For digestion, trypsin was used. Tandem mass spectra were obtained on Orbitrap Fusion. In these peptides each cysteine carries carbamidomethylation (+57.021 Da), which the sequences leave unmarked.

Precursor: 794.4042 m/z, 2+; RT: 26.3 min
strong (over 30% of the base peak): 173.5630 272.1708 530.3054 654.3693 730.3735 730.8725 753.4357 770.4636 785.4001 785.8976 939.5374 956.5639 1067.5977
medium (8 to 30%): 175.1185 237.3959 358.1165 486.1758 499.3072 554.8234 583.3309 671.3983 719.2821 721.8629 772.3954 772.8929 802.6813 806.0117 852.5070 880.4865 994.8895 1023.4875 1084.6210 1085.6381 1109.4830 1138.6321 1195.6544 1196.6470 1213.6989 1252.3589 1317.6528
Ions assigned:
y1	175.1185
y2	272.1708
b4-H2O	358.1165
b6-H2O	486.1758
y4	499.3072
y5-NH3	583.3309
y6-NH3	654.3693
y6	671.3983
b8	719.2821
y14-NH3^2+	721.8629
y14^2+	730.3735
y14^2+ iso1	730.8725
y7-NH3	753.4357
y7	770.4636
p-H2O^2+	785.4001
p-NH3^2+	785.8976
y8-NH3	852.5070
y9-NH3	939.5374
y9	956.5639
y10-NH3	1067.5977
y10	1084.6210
y11-NH3	1138.6321
y12-NH3	1195.6544
Candidate: AGSCGAQSVVATARPR
Assignment confidence: firm, 99%
Mods: only the fixed ones
Theoretical neutral mass: 1586.7947 Da
Bonds covered: 9 of 15
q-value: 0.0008
Measured neutral mass: 1586.794 Da
Order taken from the database: A1-G2, S3-A6, A11-T12, A13-R14